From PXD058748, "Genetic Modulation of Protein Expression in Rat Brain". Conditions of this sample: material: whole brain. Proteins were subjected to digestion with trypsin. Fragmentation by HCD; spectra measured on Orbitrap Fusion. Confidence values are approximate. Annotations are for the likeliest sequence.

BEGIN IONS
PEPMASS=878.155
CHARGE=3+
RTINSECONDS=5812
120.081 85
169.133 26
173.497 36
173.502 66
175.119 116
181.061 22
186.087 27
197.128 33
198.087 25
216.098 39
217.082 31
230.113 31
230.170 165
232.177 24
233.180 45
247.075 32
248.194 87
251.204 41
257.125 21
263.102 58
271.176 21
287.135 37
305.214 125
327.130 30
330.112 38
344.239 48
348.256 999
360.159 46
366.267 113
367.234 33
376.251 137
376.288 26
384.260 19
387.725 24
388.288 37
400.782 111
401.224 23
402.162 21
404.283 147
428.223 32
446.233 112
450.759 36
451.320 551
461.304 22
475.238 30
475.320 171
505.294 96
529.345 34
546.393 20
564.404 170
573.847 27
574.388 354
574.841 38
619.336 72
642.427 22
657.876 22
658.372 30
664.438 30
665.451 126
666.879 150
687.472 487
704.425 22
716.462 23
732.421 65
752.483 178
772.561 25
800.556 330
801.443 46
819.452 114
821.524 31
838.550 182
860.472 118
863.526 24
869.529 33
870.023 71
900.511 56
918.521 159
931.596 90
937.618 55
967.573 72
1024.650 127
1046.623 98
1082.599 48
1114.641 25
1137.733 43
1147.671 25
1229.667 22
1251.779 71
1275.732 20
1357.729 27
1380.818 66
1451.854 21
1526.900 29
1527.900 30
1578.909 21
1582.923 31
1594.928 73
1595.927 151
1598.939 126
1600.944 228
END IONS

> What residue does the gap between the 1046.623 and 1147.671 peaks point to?
For a gap of 101.048, the match is threonine (T), with residue mass 101.048.

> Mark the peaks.
451.320,y1 +K[TMTpro]
564.404,y2 +I
665.451,y3 +T
752.483,y4 +S
967.573,y6 +SQ
1082.599,y7 +D
1229.667,y8 +F
1357.729,y10 +GA
404.283,b1 +[TMTpro]-V
475.320,b2 +A
574.388,b3 +V
687.472,b4 +L
800.556,b5 +L
931.596,b6 +M
1046.623,b7 +D
1147.671,b8 +T
1275.732,b9 +Q
376.288,a1
546.393,a3
772.561,a5
257.125,int QGA
287.135,int TQG
360.159,int LMD
402.162,int DTQG
120.081,imm. F
305.214,tag ion

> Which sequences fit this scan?
[TMTpro]-VAVLLMDTQGAFDSQSTIK[TMTpro], 99%
Probable second peptide in the scan: [TMTpro]-AENLSVPVIGALLR (2+, m/z 878.54): y1 175.119, b2 505.294, y5 529.345, b3 619.336, y6 642.427, b4 732.421, b5 819.452, y8 838.550, b6 918.521, y9 937.618, y10 1024.650, b8 1114.641, y11 1137.733, y12 1251.779, y13 1380.818